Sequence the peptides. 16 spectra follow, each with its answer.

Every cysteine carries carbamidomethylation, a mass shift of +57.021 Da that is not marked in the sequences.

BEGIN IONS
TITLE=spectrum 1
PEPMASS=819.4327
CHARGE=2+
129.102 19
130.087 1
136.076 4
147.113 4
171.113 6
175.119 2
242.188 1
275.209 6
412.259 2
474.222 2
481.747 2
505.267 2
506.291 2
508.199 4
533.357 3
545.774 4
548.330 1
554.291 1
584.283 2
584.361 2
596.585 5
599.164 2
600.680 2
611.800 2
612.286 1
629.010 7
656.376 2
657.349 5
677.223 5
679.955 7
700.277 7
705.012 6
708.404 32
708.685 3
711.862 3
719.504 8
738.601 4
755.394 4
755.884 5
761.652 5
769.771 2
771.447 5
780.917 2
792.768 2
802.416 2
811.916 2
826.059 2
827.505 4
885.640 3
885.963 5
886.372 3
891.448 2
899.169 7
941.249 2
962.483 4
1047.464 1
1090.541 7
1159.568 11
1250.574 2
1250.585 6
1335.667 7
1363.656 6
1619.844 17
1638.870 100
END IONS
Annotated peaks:
129.10: y(1)-H2O
1090.54: b(9)
1335.67: a(11)
275.21: y(2)
1363.66: b(11)
657.35: b(5)
147.11: y(1)
545.77: b(9)²⁺
962.48: b(8)
136.08: immonium Y
1250.57: b(10)
891.45: b(7)
481.75: b(8)²⁺
548.33: y(4)
130.09: y(1)-NH3
Best match: RYHTVSFAQCIKK - 0.90
Matched intensity: 19% | Protein match: Kinesin-like protein (Tb10.61.1750, Q388B7) | Position in protein: 117-129

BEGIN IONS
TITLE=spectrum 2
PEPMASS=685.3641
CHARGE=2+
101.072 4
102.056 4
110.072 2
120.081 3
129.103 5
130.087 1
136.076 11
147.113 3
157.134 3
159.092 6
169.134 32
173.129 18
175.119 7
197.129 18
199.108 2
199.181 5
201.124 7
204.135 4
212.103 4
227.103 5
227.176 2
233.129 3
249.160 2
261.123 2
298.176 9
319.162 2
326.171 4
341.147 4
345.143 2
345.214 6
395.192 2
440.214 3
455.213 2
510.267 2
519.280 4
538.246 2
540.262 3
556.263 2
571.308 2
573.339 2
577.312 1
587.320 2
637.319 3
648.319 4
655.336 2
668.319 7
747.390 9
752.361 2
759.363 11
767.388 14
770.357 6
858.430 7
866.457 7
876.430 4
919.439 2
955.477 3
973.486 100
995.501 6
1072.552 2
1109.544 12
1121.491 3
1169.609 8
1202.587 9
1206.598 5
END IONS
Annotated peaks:
973.49: y(9)
169.13: internal PV-CO
197.13: internal PV
173.13: a(2)
298.18: b(3)
747.39: y(7)
1169.61: y(11)
201.12: b(2)
858.43: y(8)-H2O
129.10: y(1)-H2O
227.10: internal PE
204.14: y(2)
648.32: y(6)
876.43: y(8)
326.17: internal VPE
519.28: y(5)
102.06: immonium E
955.48: y(9)-H2O
147.11: y(1)
455.21: internal PEVE
319.16: y(3)
1072.55: y(10)
199.11: internal PE-CO
655.34: internal PEVETV
556.26: internal PEVET
130.09: y(1)-NH3
Best match: SLPVPEVETVDGK - 0.99
Matched intensity: 60% | Protein match: Bloodstream-specific protein 2 (BS2, P12865) | Position in protein: 339-351

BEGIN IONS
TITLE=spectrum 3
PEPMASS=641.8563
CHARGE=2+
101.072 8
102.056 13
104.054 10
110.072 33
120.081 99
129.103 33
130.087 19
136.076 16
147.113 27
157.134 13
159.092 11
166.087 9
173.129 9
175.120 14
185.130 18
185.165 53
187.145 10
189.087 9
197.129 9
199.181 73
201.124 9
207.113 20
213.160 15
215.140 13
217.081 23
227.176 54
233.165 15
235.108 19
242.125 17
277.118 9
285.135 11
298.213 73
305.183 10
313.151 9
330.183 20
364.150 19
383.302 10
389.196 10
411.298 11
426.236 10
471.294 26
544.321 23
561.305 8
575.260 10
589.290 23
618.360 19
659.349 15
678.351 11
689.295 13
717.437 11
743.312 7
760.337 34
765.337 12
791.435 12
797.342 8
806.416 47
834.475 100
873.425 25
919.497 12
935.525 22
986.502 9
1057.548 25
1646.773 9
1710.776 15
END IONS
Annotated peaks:
834.48: y(7)
120.08: immonium F
129.10: y(1)-H2O
147.11: y(1)
935.53: y(8)
207.11: a(2)
330.18: b(3)-H2O
130.09: y(1)-NH3
235.11: b(2)
136.08: immonium Y
426.24: internal PSQL
313.15: internal PSQ
101.07: immonium Q
Best match: FSLTPSQLYVK - 0.90
Matched intensity: 30% | Protein match: Nucleoside-diphosphate kinase (Tb10.6k15.3460, Q38AP0) | Position in protein: 2139-2149

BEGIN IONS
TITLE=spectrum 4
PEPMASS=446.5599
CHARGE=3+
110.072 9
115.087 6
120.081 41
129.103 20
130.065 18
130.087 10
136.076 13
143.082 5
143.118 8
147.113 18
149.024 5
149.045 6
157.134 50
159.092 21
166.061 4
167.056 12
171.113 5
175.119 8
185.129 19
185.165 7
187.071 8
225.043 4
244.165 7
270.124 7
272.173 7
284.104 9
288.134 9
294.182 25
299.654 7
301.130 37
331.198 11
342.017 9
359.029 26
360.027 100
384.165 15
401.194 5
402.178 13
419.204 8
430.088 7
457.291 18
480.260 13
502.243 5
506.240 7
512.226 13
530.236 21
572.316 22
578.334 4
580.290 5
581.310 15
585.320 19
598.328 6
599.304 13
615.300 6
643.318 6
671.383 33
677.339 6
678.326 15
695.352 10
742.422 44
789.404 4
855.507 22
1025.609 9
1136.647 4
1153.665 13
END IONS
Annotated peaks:
120.08: immonium F
301.13: b(2)
294.18: y(2)
530.24: b(4)
159.09: immonium W
129.10: y(1)-H2O
147.11: y(1)
384.17: b(3)-H2O
581.31: y(4)
678.33: y(5)-NH3
402.18: b(3)
480.26: y(3)
136.08: immonium Y
512.23: b(4)-H2O
130.09: y(1)-NH3
695.35: y(5)
110.07: immonium H
643.32: b(5)
677.34: y(5)-H2O
502.24: a(4)
Best match: YHTQLNTWFK - 0.99
Matched intensity: 35% | Protein match: Uncharacterized protein (Tb03.30P12.810, Q57ZB9) | Position in protein: 549-558

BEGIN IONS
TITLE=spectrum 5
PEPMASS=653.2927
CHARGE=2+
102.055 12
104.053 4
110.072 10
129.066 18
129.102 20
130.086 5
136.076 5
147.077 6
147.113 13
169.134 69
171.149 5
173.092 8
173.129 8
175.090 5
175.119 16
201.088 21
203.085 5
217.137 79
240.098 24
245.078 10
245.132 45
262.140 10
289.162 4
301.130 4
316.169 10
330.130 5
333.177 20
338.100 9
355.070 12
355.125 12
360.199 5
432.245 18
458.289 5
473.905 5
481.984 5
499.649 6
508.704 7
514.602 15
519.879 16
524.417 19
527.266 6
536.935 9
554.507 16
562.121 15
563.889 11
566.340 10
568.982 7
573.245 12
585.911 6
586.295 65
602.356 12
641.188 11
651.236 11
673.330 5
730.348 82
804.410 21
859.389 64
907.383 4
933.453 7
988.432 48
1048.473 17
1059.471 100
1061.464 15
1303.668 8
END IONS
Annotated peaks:
240.10: b(2)-H2O
804.41: y(8)
129.10: y(1)-H2O
333.18: y(3)
432.25: y(4)
1048.47: y(10)
147.11: y(1)
355.13: b(3)-H2O
602.36: y(6)
102.06: a(1)
262.14: y(2)
933.45: y(9)
130.09: y(1)-NH3
Best match: EQDESDGIVADK - 0.90
Matched intensity: 17% | Protein match: 5'-3' exoribonuclease 2 (Tb07.26A24.100, Q57XA6) | Position in protein: 245-256

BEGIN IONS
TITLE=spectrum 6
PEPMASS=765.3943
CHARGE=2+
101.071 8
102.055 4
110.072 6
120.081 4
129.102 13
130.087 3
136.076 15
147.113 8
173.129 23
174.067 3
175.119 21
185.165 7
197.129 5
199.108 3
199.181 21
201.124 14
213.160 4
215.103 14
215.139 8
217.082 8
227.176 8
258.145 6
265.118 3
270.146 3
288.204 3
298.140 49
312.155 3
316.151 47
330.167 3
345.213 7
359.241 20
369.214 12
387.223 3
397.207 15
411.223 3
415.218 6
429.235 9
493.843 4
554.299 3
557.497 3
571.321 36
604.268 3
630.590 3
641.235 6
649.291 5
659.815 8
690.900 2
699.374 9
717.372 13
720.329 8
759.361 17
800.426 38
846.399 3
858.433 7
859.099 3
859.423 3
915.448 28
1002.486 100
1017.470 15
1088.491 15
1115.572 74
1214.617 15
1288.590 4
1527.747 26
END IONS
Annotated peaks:
1002.49: y(9)
1115.57: y(10)
298.14: b(3)-H2O
316.15: b(3)
800.43: y(7)
571.32: y(5)
915.45: y(8)
173.13: internal TV-CO
175.12: y(1)
359.24: y(3)
397.21: b(4)-H2O
201.12: internal TV
215.10: b(2)
699.37: y(6)
429.24: internal DTVL
101.07: immonium Q
217.08: internal DT
185.17: internal VL-CO
415.22: b(4)
213.16: internal VL
387.22: a(4)
554.30: y(5)-NH3
288.20: y(2)
Best match: VDTVLSDTQPDALR - 0.99
Matched intensity: 64% | Protein match: Vacuolar sorting-associated protein-like, putative (Tb11.01.1770, Q383S8) | Position in protein: 165-178

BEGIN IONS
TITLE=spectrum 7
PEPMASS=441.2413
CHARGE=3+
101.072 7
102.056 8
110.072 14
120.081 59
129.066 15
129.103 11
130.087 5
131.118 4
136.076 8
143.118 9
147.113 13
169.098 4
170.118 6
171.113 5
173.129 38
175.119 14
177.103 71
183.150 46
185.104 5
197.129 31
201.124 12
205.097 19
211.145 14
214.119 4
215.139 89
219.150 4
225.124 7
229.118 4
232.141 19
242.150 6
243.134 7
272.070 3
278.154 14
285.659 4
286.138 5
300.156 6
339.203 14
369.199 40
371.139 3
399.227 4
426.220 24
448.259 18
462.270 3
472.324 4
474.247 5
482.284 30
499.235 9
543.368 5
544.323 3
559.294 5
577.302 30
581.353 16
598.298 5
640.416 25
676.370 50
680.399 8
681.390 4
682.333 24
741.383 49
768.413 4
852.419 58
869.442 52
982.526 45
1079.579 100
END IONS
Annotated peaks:
1079.58: y(9)
215.14: a(2)
852.42: y(7)-NH3
869.44: y(7)
741.38: y(6)
183.15: internal IP-CO
982.53: y(8)
369.20: y(3)
482.28: y(4)
232.14: y(2)
581.35: y(5)
175.12: y(1)
339.20: internal PLQ
110.07: immonium H
211.15: internal IP
499.24: internal PLQC
102.06: a(1)
243.13: b(2)
101.07: immonium Q
225.12: b(2)-H2O
242.15: internal LQ
185.10: y(3)²⁺
598.30: internal PLQCV
Best match: EIPLQCVLHGR - 0.99
Matched intensity: 53% | Protein match: Uncharacterized protein (Tb07.27M11.720, Q57WQ8) | Position in protein: 1354-1364

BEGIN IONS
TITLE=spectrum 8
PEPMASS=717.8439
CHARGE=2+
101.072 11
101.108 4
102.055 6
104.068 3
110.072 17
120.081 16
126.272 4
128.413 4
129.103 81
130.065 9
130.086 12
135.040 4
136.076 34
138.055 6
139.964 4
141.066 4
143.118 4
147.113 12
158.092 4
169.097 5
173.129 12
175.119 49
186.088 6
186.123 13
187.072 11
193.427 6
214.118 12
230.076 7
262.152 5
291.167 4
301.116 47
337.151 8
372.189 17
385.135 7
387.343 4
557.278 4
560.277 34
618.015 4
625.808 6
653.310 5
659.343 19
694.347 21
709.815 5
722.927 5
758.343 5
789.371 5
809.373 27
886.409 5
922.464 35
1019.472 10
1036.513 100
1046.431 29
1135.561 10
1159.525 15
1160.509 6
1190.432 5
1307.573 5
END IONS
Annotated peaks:
175.12: y(1)
136.08: immonium Y
1046.43: y(8)
659.34: b(5)-H2O
120.08: immonium F
1159.53: y(9)
101.07: immonium Q
102.06: immonium E
262.15: y(2)
758.34: y(6)
886.41: y(7)
101.11: a(1)
158.09: y(1)-NH3
Best match: KFICQGFYESR - 0.99
Matched intensity: 25% | Protein match: Vacuolar proton pump subunit B (Tb11.01.3560, Q383B1) | Position in protein: 445-455

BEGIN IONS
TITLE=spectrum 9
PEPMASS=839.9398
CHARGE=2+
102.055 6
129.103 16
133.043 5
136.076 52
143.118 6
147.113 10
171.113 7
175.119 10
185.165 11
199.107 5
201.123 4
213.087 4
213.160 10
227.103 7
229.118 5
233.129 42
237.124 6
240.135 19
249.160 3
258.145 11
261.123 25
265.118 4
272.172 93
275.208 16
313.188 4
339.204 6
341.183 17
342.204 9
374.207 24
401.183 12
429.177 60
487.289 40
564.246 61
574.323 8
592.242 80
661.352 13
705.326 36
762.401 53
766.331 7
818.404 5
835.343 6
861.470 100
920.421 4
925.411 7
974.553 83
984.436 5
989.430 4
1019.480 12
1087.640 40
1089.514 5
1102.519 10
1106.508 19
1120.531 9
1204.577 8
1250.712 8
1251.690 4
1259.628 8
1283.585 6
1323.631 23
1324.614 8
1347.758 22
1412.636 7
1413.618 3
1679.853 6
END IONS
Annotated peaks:
861.47: y(8)
974.55: y(9)
592.24: b(5)
564.25: a(5)
429.18: b(4)
762.40: y(7)
136.08: immonium Y
233.13: internal YP-CO
1087.64: y(10)
487.29: y(4)
705.33: b(6)
261.12: internal YP
374.21: internal PYL
1347.76: y(12)
341.18: internal PDK
275.21: y(2)
129.10: y(1)-H2O
661.35: y(6)
401.18: a(4)
185.17: internal IV-CO
147.11: y(1)
213.16: internal IV
574.32: y(5)
1250.71: y(11)
818.40: b(7)
201.12: internal VT
213.09: internal PD
Best match: [Gln->pyro-Glu]-QGYPYLIVTSSPDKK - 0.99
Matched intensity: 70% | Protein match: Aminopeptidase (Tb11.02.1070, Q386F5) | Position in protein: 464-478

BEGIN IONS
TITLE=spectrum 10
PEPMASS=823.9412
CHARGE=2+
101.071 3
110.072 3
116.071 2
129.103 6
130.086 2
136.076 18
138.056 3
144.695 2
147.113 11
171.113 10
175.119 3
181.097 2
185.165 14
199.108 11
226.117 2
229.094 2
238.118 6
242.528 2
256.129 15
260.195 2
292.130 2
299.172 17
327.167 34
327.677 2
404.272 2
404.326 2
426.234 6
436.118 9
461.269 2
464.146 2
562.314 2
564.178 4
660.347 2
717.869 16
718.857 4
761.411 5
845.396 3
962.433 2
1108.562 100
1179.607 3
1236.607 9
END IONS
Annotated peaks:
1108.56: y(11)
327.17: internal PTGA
136.08: immonium Y
717.87: y(15)²⁺
256.13: internal PTG
185.17: a(2)
147.11: y(1)
199.11: internal PT
171.11: internal PT-CO
1236.61: y(13)
129.10: y(1)-H2O
238.12: internal PTG-H2O
761.41: y(8)
1179.61: y(12)
101.07: immonium Q
181.10: internal PT-H2O
292.13: internal YGA
461.27: y(4)
562.31: y(5)
130.09: y(1)-NH3
226.12: internal GAP
Best match: VIPTGAPSYGAATSQVK - 0.99
Matched intensity: 79% | Protein match: UBX domain-containing protein (Tb05.28F8.790, Q57W23) | Position in protein: 398-414

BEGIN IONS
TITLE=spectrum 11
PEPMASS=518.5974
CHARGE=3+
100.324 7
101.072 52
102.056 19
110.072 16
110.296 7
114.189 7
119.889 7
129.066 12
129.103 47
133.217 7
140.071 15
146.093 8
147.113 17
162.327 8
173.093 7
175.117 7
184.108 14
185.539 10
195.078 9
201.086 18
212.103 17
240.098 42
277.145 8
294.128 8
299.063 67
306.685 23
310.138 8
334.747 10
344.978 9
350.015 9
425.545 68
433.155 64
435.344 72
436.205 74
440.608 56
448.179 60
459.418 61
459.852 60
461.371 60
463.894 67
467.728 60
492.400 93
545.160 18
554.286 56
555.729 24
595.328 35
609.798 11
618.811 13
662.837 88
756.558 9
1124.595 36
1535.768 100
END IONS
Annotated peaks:
662.84: y(11)²⁺
554.29: y(9)-NH3²⁺
101.07: a(1)
1124.60: y(9)
595.33: y(5)-NH3
306.69: y(5)²⁺
102.06: immonium E
212.10: b(2)-H2O
618.81: y(10)-NH3²⁺
175.12: y(1)
Best match: QTAEQQQQPSRPR - 0.90
Matched intensity: 21% | Protein match: Uncharacterized protein (Tb07.26A24.470, Q57X86) | Position in protein: 189-201

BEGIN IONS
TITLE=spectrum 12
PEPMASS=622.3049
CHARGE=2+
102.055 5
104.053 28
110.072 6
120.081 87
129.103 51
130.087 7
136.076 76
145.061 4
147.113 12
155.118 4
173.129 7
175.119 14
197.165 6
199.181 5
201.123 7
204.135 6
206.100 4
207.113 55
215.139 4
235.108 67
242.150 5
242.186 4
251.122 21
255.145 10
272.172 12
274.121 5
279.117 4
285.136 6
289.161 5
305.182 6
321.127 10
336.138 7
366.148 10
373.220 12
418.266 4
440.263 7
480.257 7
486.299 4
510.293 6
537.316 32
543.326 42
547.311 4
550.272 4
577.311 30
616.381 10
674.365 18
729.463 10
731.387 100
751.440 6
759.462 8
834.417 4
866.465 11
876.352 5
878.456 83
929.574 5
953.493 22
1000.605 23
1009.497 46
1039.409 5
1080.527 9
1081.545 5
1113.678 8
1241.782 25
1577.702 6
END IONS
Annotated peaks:
731.39: y(7)
120.08: immonium F
878.46: y(8)
136.08: immonium Y
235.11: b(2)
207.11: a(2)
1009.50: y(9)
543.33: y(5)
104.05: immonium M
251.12: internal MF-CO
674.37: y(6)
175.12: y(1)
272.17: y(2)
373.22: y(3)
366.15: b(3)
255.15: y(2)-NH3
1080.53: y(10)
336.14: internal MFG
279.12: internal MF
486.30: y(4)
215.14: internal IT
Best match: YAMFGMGITPR - 0.90
Matched intensity: 63% | Protein match: Katanin p60 ATPase-containing subunit A1 (KATNA1, Q38CB9) | Position in protein: 181-191

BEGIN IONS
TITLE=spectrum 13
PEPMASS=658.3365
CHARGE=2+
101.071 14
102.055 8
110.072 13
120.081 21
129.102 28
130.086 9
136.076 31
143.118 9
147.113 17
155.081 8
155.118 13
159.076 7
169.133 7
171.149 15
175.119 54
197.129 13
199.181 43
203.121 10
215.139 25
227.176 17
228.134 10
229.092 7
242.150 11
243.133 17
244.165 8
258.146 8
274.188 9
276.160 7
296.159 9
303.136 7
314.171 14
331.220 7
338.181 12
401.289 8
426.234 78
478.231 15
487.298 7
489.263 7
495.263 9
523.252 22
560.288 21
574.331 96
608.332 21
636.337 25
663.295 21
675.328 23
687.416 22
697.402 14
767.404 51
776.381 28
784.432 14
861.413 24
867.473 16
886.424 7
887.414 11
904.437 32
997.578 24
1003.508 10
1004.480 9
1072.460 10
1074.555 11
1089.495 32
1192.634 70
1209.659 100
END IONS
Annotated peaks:
199.18: a(2)
1089.50: y(9)
129.10: y(1)-H2O
861.41: y(7)
675.33: y(6)
147.11: y(1)
227.18: b(2)
1072.46: y(9)-NH3
130.09: y(1)-NH3
102.06: immonium E
258.15: y(2)-H2O
276.16: y(2)
489.26: y(4)
Best match: ILNNWDANVEK - 0.90
Matched intensity: 18% | Protein match: ATPase AAA-type core domain-containing protein (Tb11.02.0860, Q386H5) | Position in protein: 584-594

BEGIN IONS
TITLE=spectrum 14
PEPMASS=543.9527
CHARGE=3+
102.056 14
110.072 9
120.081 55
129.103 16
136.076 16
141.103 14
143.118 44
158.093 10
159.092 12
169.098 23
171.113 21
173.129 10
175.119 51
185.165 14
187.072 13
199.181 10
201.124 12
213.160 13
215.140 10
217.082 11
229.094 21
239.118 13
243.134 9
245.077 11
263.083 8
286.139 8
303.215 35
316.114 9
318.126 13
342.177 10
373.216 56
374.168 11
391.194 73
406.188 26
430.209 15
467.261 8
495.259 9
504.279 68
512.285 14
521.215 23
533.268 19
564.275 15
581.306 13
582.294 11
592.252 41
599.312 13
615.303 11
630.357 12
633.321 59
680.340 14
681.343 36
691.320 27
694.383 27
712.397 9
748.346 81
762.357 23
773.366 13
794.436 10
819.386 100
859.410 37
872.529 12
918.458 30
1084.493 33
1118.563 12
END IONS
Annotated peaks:
819.39: y(7)
748.35: y(6)
391.19: y(3)
504.28: y(4)
633.32: y(5)
175.12: y(1)
143.12: a(2)
918.46: y(8)
694.38: b(7)-H2O
229.09: internal NN
171.11: b(2)
512.29: b(5)
185.17: internal IV-CO
102.06: immonium E
187.07: internal AD
581.31: b(6)-H2O
213.16: internal IV
599.31: b(6)
201.12: internal IS
1118.56: y(10)
245.08: internal DE
217.08: internal SE
582.29: b(6)-NH3
615.30: y(5)-H2O
374.17: y(3)-NH3
173.13: internal IS-CO
794.44: b(8)-NH3
158.09: y(1)-NH3
342.18: internal LNN
215.14: internal EI-CO
712.40: b(7)
495.26: b(5)-NH3
316.11: internal ADE
243.13: internal EI
286.14: internal VAD
Best match: GLNNISIVADEISER - 0.99
Matched intensity: 57% | Protein match: Uncharacterized protein (Tb10.6k15.3930, Q38AS3) | Position in protein: 89-103

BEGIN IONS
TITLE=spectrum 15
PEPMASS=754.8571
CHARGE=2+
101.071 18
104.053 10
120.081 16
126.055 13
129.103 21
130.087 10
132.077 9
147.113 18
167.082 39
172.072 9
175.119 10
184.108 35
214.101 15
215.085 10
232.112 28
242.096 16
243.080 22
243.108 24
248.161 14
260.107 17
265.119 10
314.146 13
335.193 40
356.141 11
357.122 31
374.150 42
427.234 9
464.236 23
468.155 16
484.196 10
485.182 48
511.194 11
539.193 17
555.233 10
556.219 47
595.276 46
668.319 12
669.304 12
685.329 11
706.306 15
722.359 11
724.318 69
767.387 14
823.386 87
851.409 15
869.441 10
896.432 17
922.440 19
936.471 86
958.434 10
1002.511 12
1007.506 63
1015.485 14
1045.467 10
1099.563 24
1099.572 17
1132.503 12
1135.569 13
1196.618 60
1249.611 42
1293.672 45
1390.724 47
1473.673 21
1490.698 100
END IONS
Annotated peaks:
823.39: y(7)
936.47: y(8)
724.32: y(6)
1007.51: y(9)
485.18: b(4)-NH3
556.22: b(5)-NH3
595.28: y(5)
1249.61: y(11)
374.15: b(3)
335.19: y(3)
357.12: b(3)-NH3
232.11: a(2)
243.11: internal NQ
464.24: y(4)
243.08: b(2)-NH3
129.10: y(1)-H2O
147.11: y(1)
101.07: a(1)
260.11: b(2)
896.43: b(8)-H2O
242.10: b(2)-H2O
706.31: y(6)-H2O
248.16: y(2)
767.39: b(7)-H2O
314.15: internal NQA
1135.57: y(10)
668.32: b(6)-H2O
669.30: b(6)-NH3
356.14: b(3)-H2O
555.23: b(5)-H2O
104.05: immonium M
484.20: b(4)-H2O
130.09: y(1)-NH3
Best match: QMNQALVEMESTK - 0.99
Matched intensity: 59% | Protein match: RNA-binding protein, putative (Tb09.211.0560, Q38EA2) | Position in protein: 116-128

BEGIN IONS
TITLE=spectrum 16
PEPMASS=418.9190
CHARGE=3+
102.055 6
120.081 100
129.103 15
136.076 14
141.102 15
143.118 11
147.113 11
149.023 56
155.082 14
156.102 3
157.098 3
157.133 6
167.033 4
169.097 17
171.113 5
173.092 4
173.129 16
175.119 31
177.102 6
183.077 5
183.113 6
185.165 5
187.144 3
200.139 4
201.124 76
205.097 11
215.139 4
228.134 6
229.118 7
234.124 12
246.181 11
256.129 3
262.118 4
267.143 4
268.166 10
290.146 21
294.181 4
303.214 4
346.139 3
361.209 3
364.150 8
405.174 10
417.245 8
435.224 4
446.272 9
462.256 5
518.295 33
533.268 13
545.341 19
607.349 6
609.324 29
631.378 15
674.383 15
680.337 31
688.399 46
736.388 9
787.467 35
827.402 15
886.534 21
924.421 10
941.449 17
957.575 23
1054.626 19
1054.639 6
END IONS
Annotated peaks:
201.12: b(2)
787.47: y(6)
175.12: y(1)
957.58: y(8)
886.53: y(7)
1054.63: y(9)
545.34: y(4)
173.13: a(2)
674.38: y(5)
268.17: internal PAV
183.11: b(2)-H2O
102.06: immonium E
200.14: y(3)-NH3²⁺
303.21: y(2)
256.13: internal SPA
Best match: ISPAVLEEIKR - 0.99
Matched intensity: 30% | Protein match: Mago nashi-like protein,putative (Tb06.30P15.540, Q586G7) | Position in protein: 53-63

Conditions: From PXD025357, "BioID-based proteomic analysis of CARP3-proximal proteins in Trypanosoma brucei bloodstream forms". Organism(s): Trypanosoma brucei. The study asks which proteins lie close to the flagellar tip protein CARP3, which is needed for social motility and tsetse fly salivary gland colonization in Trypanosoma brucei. The digesting enzyme was trypsin. Mass spectrometer: Q Exactive. Charge deconvolution was applied to those fragments whose charge was readable.